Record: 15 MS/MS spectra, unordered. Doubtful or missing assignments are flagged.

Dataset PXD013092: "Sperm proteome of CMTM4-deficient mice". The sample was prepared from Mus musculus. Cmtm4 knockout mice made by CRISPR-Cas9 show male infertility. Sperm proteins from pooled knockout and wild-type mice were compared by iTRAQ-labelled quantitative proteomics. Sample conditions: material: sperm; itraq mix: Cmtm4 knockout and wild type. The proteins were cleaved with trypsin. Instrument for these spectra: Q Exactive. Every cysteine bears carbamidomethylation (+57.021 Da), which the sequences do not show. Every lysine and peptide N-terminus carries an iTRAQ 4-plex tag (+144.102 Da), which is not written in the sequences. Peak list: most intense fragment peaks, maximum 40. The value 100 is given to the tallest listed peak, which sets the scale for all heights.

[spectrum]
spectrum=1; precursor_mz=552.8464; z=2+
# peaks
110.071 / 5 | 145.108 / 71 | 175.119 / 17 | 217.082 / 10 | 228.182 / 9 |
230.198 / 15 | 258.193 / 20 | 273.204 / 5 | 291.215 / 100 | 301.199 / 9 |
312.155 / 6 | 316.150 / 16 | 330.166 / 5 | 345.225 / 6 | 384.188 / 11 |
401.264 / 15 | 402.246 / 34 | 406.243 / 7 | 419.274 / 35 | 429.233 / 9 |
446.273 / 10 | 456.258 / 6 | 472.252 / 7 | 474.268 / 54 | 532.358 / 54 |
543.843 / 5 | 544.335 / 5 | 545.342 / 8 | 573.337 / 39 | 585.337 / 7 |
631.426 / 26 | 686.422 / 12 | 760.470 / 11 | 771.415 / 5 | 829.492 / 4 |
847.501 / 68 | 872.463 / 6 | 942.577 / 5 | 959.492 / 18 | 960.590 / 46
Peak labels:
  291.215 y1
  419.274 y2
  532.358 y3
  631.426 y4
  760.470 y5
  847.501 y6
  258.193 b1
  345.225 b2
  474.268 b3
  573.337 b4
  686.422 b5
  273.204 y1-H2O
  401.264 y2-H2O
  402.246 y2-NH3
  829.492 y6-H2O
  456.258 b3-H2O
  230.198 a1
  446.273 a3
  545.342 a4
  543.843 parent-H2O++
  544.335 parent-NH3++
  217.082 int(SE)
  316.150 int(SEV)
  429.233 int(SEVL)
  145.108 cleaved tag
Plausible peptides:
- ISEVLQK - near certain, 99%
PTMs: only the fixed ones
Precursor error: -1.0 ppm
Source protein: Cytoskeleton-associated protein 4 (Ckap4, Q8BMK4)
Protein positions: 179-185
Order not fixed by the main ion series: none

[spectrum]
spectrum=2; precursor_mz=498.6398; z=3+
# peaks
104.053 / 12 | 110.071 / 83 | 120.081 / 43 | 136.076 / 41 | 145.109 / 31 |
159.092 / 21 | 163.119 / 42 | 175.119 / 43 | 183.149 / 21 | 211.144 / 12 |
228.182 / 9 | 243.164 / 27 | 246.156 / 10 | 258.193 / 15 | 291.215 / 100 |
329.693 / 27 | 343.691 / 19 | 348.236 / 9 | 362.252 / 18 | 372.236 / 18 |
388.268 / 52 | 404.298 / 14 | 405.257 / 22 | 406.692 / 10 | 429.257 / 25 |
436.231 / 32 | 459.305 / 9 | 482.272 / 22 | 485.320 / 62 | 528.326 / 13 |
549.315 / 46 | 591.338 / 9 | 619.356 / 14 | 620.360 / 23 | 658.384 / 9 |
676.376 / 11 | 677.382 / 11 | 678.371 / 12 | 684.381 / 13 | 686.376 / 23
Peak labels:
  291.215 y1
  388.268 y2
  485.320 y3
  243.164 y3++
  348.236 y5++
  436.231 b2
  549.315 b3
  686.376 b4
  343.691 b4++
  658.384 a4
  183.149 int(IP-CO)
  211.144 int(IP)
  110.071 Imm-H
  136.076 Imm-Y
  145.109 cleaved tag
Plausible peptides:
- YQIHIPLPPK - near certain, 99%
PTMs: only the fixed ones
Precursor error: -2.3 ppm
Source protein: 26S proteasome regulatory subunit 7 (Psmc2, P46471)
Protein positions: 147-156
Order not fixed by the main ion series: Y1-Q2, P6-L7

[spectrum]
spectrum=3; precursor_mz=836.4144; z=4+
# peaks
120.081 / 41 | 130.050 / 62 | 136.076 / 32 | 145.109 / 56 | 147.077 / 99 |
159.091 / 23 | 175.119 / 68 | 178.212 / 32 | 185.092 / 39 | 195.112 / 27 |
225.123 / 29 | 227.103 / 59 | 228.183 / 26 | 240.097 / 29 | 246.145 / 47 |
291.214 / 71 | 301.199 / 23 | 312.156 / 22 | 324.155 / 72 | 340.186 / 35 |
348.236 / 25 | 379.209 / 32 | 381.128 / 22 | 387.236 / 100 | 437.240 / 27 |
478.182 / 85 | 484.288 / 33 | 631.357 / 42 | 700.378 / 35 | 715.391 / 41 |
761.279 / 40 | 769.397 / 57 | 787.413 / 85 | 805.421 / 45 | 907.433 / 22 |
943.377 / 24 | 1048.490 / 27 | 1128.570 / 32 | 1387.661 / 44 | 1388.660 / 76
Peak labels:
  147.077 y1
  246.145 y2
  387.236 b2
  484.288 b3
  631.357 b4
  805.421 b6
  1128.570 b9
  130.050 y1-NH3
  700.378 b5-H2O
  787.413 b6-H2O
  312.156 int(PDV)
  324.155 int(PPE)
  340.186 int(PEL)
  437.240 int(PPEL)
  715.391 int(PDVMK)
  120.081 Imm-F
  145.109 cleaved tag
Plausible peptides:
- IEPFSSPPELPDVMKPQDSGGSANEQAVQ - very likely, 90%
PTMs: only the fixed ones
Precursor error: -1.3 ppm
Source protein: Elongin-B (Elob, P62869)
Protein positions: 90-118
Order not fixed by the main ion series: I1-E2, P7-E9, L10-A27

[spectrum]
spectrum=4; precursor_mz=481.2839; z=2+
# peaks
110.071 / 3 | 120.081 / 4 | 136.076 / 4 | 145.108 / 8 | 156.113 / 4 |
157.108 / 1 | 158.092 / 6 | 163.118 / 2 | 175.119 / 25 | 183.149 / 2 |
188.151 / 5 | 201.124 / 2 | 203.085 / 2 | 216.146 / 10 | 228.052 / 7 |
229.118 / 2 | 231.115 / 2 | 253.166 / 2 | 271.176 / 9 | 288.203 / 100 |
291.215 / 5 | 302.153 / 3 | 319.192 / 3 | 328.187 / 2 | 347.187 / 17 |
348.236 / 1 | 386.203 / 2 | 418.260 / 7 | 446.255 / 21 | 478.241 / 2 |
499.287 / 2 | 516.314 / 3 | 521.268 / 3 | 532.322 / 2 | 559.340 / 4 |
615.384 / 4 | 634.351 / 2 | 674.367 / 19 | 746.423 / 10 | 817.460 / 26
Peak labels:
  175.119 y1
  288.203 y2
  516.314 y4
  615.384 y5
  746.423 y6
  216.146 b1
  347.187 b2
  446.255 b3
  559.340 b4
  674.367 b5
  157.108 y1-H2O
  158.092 y1-NH3
  271.176 y2-NH3
  386.203 y3-NH3
  499.287 y4-NH3
  188.151 a1
  319.192 a2
  418.260 a3
  201.124 int(LD-CO)
  229.118 int(LD)
  231.115 int(MV)
  328.187 int(VLD)
  145.108 cleaved tag
Plausible peptides:
- AMVLDLR - near certain, 99%
PTMs: only the fixed ones
Precursor error: -1.6 ppm
Source protein: Proteasome activator complex subunit 2 (Psme2, P97372)
Protein positions: 204-210
Order not fixed by the main ion series: none

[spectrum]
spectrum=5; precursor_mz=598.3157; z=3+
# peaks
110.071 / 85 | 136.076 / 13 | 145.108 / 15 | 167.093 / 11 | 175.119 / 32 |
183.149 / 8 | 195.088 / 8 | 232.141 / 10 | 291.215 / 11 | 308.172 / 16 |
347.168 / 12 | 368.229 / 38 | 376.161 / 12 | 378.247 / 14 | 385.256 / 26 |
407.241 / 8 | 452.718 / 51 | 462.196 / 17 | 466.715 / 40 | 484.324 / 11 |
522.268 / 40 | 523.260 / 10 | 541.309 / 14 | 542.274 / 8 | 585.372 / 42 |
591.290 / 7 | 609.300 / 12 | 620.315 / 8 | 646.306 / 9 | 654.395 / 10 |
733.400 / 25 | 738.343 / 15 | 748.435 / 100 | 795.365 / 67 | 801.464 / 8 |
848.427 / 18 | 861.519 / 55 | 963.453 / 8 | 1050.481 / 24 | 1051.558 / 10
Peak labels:
  175.119 y1
  385.256 y3
  484.324 y4
  585.372 y5
  748.435 y6
  861.519 y7
  308.172 b1
  407.241 b2
  522.268 b3
  609.300 b4
  738.343 b5
  795.365 b6
  466.715 b7++
  523.260 b8++
  368.229 y3-NH3
  591.290 b4-H2O
  646.306 b10-H2O++
  167.093 int(GH-CO)
  195.088 int(GH)
  110.071 Imm-H
  136.076 Imm-Y
  145.108 cleaved tag
Plausible peptides:
- YVDSEGHLYTVPIR - near certain, 99%
PTMs: only the fixed ones
Precursor error: -1.4 ppm
Source protein: Caveolin-1 (Cav1, P49817)
Protein positions: 6-19
Order not fixed by the main ion series: P12-I13

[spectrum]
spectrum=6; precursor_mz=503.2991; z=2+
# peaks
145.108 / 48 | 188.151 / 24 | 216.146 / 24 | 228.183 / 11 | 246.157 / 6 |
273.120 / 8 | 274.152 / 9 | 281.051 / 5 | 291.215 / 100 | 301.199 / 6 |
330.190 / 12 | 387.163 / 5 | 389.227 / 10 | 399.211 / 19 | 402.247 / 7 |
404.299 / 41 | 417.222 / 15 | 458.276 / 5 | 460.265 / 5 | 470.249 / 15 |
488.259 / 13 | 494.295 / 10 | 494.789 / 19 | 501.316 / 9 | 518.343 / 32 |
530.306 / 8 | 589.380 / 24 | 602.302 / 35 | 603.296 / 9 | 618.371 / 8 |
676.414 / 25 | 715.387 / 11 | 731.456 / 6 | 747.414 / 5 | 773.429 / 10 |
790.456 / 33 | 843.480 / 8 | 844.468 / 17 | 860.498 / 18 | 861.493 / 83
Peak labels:
  291.215 y1
  404.299 y2
  518.343 y3
  589.380 y4
  676.414 y5
  790.456 y6
  216.146 b1
  330.190 b2
  417.222 b3
  488.259 b4
  602.302 b5
  715.387 b6
  501.316 y3-NH3
  773.429 y6-NH3
  399.211 b3-H2O
  470.249 b4-H2O
  188.151 a1
  389.227 a3
  460.265 a4
  494.295 parent-H2O++
  494.789 parent-NH3++
  273.120 int(NSA)
  387.163 int(NSAN)
  145.108 cleaved tag
Plausible peptides:
- ANSANLK - near certain, 99%
PTMs: only the fixed ones
Precursor error: -2.2 ppm
Order not fixed by the main ion series: none

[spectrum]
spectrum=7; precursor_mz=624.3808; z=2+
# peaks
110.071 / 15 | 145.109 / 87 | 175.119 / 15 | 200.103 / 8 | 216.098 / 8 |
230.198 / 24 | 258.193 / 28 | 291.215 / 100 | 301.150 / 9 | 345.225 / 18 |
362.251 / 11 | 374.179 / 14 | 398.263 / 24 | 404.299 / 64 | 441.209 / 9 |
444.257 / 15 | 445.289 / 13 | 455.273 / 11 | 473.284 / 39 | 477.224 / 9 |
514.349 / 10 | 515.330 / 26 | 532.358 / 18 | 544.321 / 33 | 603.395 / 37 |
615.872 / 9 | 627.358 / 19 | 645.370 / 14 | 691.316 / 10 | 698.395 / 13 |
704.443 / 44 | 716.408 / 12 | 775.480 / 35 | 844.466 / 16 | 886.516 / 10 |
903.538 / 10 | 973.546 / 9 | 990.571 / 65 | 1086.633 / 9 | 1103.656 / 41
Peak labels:
  291.215 y1
  404.299 y2
  532.358 y3
  603.395 y4
  704.443 y5
  775.480 y6
  903.538 y7
  990.571 y8
  258.193 b1
  345.225 b2
  473.284 b3
  544.321 b4
  645.370 b5
  716.408 b6
  844.466 b7
  514.349 y3-H2O
  515.330 y3-NH3
  886.516 y7-NH3
  973.546 y8-NH3
  455.273 b3-H2O
  627.358 b5-H2O
  698.395 b6-H2O
  230.198 a1
  445.289 a3
  615.872 parent-NH3++
  200.103 int(QA)
  216.098 int(SQ)
  301.150 int(QAT)
  145.109 cleaved tag
Plausible peptides:
- ISQATAQIK - near certain, 99%
PTMs: only the fixed ones
Precursor error: -1.5 ppm
Source protein: Syntaxin-12 (Stx12, Q9ER00)
Protein positions: 36-44
Order not fixed by the main ion series: none

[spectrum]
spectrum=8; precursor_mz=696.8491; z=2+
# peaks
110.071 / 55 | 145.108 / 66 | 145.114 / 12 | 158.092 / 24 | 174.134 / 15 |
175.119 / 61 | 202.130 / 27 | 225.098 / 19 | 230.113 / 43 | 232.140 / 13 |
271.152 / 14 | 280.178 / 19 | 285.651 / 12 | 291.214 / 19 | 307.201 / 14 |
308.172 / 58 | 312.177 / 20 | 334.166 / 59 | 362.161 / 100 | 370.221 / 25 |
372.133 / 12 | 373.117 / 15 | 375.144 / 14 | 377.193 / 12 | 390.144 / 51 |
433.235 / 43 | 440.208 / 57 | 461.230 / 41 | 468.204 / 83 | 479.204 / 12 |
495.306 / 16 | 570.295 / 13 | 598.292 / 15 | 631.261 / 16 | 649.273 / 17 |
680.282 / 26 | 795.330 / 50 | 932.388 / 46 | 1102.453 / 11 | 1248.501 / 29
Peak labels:
  175.119 y1
  312.177 y2
  158.092 y1-NH3
  110.071 Imm-H
  145.108 cleaved tag
Plausible peptides:
- IQNWHEEHR - toss-up, 60%

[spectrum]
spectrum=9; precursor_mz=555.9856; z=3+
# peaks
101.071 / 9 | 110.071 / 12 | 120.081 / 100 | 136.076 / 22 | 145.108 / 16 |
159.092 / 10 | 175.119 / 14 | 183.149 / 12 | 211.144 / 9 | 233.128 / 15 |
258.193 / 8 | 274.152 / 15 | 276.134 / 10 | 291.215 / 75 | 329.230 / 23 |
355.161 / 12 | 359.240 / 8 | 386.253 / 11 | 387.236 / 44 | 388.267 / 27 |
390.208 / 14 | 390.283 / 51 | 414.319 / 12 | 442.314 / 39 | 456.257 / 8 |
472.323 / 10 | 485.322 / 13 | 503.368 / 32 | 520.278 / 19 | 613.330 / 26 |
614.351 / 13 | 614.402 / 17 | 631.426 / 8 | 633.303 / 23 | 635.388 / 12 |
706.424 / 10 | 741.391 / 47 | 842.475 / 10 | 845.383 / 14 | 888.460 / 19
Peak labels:
  291.215 y1
  390.283 y2
  503.368 y3
  631.426 y4
  274.152 b1
  387.236 b2
  613.330 b4
  741.391 b5
  888.460 b6
  614.402 y4-NH3
  359.240 a2
  183.149 int(LP-CO)
  211.144 int(LP)
  276.134 int(QF)
  355.161 int(PEQ)
  101.071 Imm-Q
  120.081 Imm-F
  145.108 cleaved tag
Plausible peptides:
- ELPEQFFQLVK - near certain, 99%
PTMs: only the fixed ones
Precursor error: -1.9 ppm
Source protein: Leucine-rich repeat-containing protein 1 (Lrrc1, Q80VQ1)
Protein positions: 50-60
Order not fixed by the main ion series: P3-E4

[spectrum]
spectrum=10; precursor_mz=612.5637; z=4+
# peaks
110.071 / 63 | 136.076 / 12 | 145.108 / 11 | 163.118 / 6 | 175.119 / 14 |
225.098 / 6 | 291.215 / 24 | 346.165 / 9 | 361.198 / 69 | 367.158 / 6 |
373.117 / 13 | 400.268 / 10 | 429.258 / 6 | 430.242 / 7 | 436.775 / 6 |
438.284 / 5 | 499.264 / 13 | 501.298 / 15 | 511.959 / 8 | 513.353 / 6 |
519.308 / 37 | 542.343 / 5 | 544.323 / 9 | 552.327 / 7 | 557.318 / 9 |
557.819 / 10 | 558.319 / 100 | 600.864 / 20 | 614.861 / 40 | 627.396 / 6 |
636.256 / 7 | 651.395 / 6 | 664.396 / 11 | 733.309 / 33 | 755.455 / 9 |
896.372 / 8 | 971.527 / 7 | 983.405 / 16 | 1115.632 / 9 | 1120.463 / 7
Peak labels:
  175.119 y1
  361.198 y2
  636.256 y4
  733.309 y5
  367.158 y5++
  896.372 y6
  983.405 y7
  1120.463 y8
  436.775 b5++
  501.298 b6++
  1115.632 b7
  558.319 b7++
  614.861 b8++
  664.396 b9++
  225.098 int(HS)
  373.117 int(PCD)
  110.071 Imm-H
  136.076 Imm-Y
  145.108 cleaved tag
Plausible peptides:
- NVLKEENIVHSYPCDWR - near certain, 99%
PTMs: only the fixed ones
Precursor error: -2.0 ppm
Source protein: Isoleucine--tRNA ligase, mitochondrial (Iars2, Q8BIJ6)
Protein positions: 452-468
Order not fixed by the main ion series: N1-E5, C14-D15

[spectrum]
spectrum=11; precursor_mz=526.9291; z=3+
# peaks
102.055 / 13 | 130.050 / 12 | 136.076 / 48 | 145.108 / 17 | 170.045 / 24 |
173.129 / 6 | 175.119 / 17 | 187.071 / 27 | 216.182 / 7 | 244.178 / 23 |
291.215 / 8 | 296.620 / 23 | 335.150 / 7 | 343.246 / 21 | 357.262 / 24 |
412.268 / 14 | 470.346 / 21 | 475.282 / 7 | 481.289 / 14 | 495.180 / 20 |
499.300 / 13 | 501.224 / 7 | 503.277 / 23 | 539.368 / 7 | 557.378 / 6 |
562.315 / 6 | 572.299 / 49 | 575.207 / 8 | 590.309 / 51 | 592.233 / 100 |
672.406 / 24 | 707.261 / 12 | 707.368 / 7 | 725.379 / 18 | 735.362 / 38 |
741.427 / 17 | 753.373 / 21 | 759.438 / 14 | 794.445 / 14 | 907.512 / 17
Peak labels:
  175.119 y1
  335.150 y2
  495.180 y3
  592.233 y4
  296.620 y4++
  707.261 y5
  244.178 b1
  357.262 b2
  470.346 b3
  557.378 b4
  672.406 b5
  759.438 b6
  575.207 y4-NH3
  539.368 b4-H2O
  741.427 b6-H2O
  216.182 a1
  145.108 cleaved tag
Plausible peptides:
- VLISDSLDPCCR - near certain, 99%
PTMs: only the fixed ones
Precursor error: -0.6 ppm
Source protein: D-3-phosphoglycerate dehydrogenase (Phgdh, Q61753)
Protein positions: 9-20
Order not fixed by the main ion series: none

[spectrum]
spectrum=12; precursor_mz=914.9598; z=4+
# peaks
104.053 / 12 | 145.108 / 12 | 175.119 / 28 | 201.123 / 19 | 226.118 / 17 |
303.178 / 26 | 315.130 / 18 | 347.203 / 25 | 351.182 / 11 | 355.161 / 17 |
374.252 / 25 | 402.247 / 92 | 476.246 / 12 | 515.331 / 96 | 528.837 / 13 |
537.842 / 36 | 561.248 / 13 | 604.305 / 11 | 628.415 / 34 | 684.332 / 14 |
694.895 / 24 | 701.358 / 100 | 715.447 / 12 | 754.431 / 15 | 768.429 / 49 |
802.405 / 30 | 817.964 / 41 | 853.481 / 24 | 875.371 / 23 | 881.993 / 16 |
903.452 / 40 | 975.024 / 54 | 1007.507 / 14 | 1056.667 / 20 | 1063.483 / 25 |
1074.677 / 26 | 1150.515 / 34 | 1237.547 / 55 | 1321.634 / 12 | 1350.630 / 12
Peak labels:
  175.119 y1
  347.203 y3
  476.246 y4
  604.305 y5
  701.358 y6
  351.182 y6++
  802.405 y7
  903.452 y8
  1063.483 y9
  1150.515 y10
  1237.547 y11
  1350.630 y12
  303.178 b2
  402.247 b3
  515.331 b4
  628.415 b5
  715.447 b6
  1074.677 b8
  537.842 b8++
  694.895 b11++
  768.429 b12++
  817.964 b13++
  853.481 b14++
  881.993 b15++
  975.024 b17++
  684.332 y6-NH3
  1056.667 b8-H2O
  528.837 b8-H2O++
  374.252 a3
  201.123 int(IS)
  226.118 int(PQ)
  315.130 int(AGAD)
  355.161 int(PQE)
  561.248 int(PGCFV)
  104.053 Imm-M
  145.108 cleaved tag
Plausible peptides:
- SAVLISSKPGCFVAGADINMLSSCTTPQEATR - near certain, 99%
PTMs: only the fixed ones
Precursor error: -4.1 ppm
Source protein: Trifunctional enzyme subunit alpha, mitochondrial (Hadha, Q8BMS1)
Protein positions: 87-118
Order not fixed by the main ion series: S1-A2, S7-K8, P9-C11, A16-D17, I18-M20, A30-T31

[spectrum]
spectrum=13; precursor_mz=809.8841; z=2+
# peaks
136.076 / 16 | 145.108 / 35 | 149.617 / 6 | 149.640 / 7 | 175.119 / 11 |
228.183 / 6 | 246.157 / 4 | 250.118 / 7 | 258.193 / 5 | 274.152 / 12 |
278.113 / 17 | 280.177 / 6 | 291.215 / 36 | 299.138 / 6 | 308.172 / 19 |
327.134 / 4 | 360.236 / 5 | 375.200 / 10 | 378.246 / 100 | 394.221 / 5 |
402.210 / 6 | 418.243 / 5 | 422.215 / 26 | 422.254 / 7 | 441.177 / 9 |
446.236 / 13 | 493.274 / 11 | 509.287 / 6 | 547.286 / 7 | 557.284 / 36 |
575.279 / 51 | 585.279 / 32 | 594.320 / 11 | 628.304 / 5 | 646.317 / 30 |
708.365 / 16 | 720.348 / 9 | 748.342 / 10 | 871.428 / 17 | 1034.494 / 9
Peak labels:
  291.215 y1
  378.246 y2
  493.274 y3
  594.320 y4
  708.365 y5
  871.428 y6
  1034.494 y7
  308.172 b1
  422.215 b2
  585.279 b3
  748.342 b4
  360.236 y2-H2O
  280.177 a1
  394.221 a2
  557.284 a3
  720.348 a4
  250.118 int(NY-CO)
  278.113 int(NY)
  299.138 int(YY-CO)
  327.134 int(YY)
  441.177 int(NYY)
  136.076 Imm-Y
  145.108 cleaved tag
Plausible peptides:
- YNYYYNTDSK - near certain, 99%
PTMs: only the fixed ones
Precursor error: -1.1 ppm
Source protein: Ras GTPase-activating-like protein IQGAP2 (Iqgap2, Q3UQ44)
Protein positions: 609-618
Order not fixed by the main ion series: none

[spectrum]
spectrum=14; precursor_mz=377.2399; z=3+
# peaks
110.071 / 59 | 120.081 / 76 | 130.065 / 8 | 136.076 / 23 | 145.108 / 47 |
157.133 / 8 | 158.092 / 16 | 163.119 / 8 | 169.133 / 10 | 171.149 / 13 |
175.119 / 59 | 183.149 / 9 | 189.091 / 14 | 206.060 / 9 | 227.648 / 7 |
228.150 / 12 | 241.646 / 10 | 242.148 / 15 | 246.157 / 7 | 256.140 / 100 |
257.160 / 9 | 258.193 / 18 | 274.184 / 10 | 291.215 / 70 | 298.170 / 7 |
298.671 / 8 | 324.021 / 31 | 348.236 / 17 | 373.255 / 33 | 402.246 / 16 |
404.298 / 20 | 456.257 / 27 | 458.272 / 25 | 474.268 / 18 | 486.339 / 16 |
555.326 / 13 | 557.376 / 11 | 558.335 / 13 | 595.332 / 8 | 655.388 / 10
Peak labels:
  175.119 y1
  274.184 y2
  373.255 y3
  486.339 y4
  557.376 y5
  258.193 b1
  474.268 b3
  158.092 y1-NH3
  257.160 y2-NH3
  456.257 b3-H2O
  555.326 b4-H2O
  145.108 cleaved tag
Plausible peptides:
- LESVAIVVR - near certain, 99%
PTMs: only the fixed ones
Precursor error: -0.9 ppm
Source protein: Ran-binding protein 17 (Ranbp17, Q99NF8)
Protein positions: 417-425
Order not fixed by the main ion series: E2-S3

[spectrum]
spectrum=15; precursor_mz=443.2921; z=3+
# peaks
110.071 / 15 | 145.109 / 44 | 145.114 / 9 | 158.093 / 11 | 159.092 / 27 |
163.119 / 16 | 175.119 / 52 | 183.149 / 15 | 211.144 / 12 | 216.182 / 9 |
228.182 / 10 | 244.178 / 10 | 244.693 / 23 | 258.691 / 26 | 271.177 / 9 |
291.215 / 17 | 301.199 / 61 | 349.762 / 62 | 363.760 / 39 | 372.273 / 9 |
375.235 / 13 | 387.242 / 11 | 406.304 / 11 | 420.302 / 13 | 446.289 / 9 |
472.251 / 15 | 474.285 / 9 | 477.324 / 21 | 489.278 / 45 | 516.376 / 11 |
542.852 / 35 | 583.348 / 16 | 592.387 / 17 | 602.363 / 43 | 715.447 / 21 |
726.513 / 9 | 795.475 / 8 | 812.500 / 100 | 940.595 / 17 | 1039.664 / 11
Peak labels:
  175.119 y1
  375.235 y3
  489.278 y4
  602.363 y5
  715.447 y6
  812.500 y7
  542.852 y8++
  244.178 b1
  516.376 b2
  258.691 b2++
  726.513 b4
  363.760 b4++
  420.302 b5++
  477.324 b6++
  158.093 y1-NH3
  271.177 y2-NH3
  472.251 y4-NH3
  795.475 y7-NH3
  216.182 a1
  183.149 int(PL-CO)
  211.144 int(PL)
  145.109 cleaved tag
Plausible peptides:
- VKPLLNSIR - near certain, 99%
PTMs: only the fixed ones
Precursor error: -3.5 ppm
Source protein: Myosin-9 (Myh9, Q8VDD5)
Protein positions: 834-842
Order not fixed by the main ion series: S7-I8